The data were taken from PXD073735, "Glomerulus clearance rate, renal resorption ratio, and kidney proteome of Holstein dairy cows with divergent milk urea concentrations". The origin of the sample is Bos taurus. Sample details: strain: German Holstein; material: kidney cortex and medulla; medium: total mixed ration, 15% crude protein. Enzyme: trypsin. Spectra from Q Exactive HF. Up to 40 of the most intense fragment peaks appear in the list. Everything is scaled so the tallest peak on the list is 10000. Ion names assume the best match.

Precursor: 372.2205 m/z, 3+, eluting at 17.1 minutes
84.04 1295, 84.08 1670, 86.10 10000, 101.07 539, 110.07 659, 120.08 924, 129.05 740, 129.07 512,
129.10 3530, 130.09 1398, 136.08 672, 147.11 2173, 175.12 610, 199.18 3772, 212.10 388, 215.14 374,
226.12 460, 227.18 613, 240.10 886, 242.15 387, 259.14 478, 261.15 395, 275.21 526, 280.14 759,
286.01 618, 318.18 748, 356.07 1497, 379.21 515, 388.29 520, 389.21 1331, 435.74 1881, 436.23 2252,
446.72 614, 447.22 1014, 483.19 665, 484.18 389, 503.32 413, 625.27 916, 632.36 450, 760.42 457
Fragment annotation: {"147.11": "y1 +K", "275.21": "y2 +K", "388.29": "y3 +I", "503.32": "y4 +D", "632.36": "y5 +E", "760.42": "y6 +Q", "227.18": "b2 +LI", "129.10": "y1-H2O", "130.09": "y1-NH3", "435.74": "y7-H2O(2+)", "436.23": "y7-NH3(2+)", "199.18": "a2", "242.15": "int(IQ)", "84.04": "immonium E-H2O", "84.08": "immonium K-NH3", "86.10": "immonium L/I", "101.07": "immonium Q"}
Candidates: {"LIQQEDIKK": "99%"}
Modifications: none | Elemental formula: C49H87N13O16 | Theoretical neutral mass: 1113.6394 Da | Error: +0.3 ppm | Explained intensity: 66% | Bond coverage: 7 of 8 | Source protein: L-2-hydroxyglutarate dehydrogenase, mitochondrial (L2HGDH, A7MBI3) | Protein positions: 166-174 | Protein's organism: Bos taurus | Observed mass: 1113.640 Da
Probably co-isolated: AAHVMDVAGNK (3+), giving y2 261.15, b3 280.14, y3 318.18, b4 379.21, y4 389.21, b6 625.27